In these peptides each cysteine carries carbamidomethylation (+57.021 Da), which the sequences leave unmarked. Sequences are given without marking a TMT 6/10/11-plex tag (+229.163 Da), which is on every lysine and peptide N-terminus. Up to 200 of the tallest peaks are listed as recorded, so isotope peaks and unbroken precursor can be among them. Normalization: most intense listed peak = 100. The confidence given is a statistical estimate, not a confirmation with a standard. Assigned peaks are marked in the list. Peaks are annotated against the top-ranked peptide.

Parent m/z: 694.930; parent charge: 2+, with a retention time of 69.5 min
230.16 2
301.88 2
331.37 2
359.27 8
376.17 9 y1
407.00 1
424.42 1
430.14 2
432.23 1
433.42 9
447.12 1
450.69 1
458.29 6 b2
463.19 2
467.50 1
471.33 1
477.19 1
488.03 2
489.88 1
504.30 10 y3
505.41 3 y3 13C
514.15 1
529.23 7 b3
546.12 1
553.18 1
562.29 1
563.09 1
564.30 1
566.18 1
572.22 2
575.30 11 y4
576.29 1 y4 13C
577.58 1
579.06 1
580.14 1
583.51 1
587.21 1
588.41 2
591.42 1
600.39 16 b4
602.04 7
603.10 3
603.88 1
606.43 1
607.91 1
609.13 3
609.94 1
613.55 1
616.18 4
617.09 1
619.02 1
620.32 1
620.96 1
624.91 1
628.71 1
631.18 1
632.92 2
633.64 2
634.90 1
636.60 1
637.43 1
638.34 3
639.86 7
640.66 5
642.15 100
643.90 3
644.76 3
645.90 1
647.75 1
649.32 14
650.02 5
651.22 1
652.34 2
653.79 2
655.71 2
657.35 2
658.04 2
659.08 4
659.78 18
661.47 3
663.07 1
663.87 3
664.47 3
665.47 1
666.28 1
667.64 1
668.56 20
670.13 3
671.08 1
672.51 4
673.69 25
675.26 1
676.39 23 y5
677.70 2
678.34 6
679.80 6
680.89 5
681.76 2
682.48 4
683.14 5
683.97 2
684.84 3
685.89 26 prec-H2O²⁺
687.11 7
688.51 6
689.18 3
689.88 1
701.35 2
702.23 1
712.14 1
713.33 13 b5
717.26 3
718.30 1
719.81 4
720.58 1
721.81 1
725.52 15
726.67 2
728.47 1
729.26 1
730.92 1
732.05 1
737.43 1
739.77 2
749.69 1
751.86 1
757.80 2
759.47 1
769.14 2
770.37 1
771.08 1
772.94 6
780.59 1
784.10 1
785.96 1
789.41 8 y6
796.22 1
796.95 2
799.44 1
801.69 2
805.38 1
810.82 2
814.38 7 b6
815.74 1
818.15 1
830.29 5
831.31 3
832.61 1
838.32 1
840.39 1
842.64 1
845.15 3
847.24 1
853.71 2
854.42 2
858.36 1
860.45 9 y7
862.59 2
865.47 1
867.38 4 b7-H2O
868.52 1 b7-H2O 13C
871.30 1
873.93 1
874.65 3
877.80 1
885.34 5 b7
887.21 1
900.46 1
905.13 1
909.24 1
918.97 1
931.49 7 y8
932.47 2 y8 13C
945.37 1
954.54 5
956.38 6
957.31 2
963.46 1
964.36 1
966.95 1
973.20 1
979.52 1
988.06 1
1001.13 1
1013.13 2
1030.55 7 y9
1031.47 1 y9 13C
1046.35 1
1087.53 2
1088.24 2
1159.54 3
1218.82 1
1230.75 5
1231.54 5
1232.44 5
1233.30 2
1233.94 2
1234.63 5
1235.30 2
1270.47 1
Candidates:
  EVAALTAAGK [0.99]
Modifications: only the fixed ones
Formula: C56[13C]8H111N13[15N]2O18
Intensity explained: 25%
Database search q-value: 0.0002
Protein match: ATP synthase F(1) complex subunit gamma, mitochondrial (Atp5f1c, Q91VR2)
Species: Mus musculus
Precursor neutral mass: 1387.845 Da
Order not shown by the fragments: A8-G9

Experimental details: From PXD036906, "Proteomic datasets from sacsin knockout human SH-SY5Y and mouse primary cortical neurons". The biological source of the sample is Mus musculus. Proteolytic enzyme: trypsin. Fragmentation | CID. Expect fragment mass errors of up to 0.5 m/z.